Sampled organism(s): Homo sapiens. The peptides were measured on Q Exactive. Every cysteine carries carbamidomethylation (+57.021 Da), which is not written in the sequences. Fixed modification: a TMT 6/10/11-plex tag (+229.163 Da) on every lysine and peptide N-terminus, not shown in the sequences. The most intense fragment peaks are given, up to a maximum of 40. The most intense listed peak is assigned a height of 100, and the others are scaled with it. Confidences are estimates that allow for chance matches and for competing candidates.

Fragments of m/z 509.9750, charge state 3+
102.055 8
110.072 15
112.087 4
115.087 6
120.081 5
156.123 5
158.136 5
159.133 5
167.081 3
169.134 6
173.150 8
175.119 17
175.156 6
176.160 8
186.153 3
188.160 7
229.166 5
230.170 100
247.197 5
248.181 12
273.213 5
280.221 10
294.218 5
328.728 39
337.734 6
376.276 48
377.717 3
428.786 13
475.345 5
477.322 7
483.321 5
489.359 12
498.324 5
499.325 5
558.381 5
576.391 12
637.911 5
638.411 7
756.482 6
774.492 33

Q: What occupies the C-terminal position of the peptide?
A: Lysine, i.e. K.

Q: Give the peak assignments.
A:
y1 376.276
y2 489.359
y3 576.391
y5 774.492
b1^2+ 294.218
b2^2+ 377.717
y3-18 558.381
y5-18 756.482
b2-98^2+ 328.728
intact tag 230.170

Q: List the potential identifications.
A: KS(ph)PTSLK [0.99]

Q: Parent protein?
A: G2 and S phase-expressed protein 1 (GTSE1, Q9NYZ3), residues 156 to 162.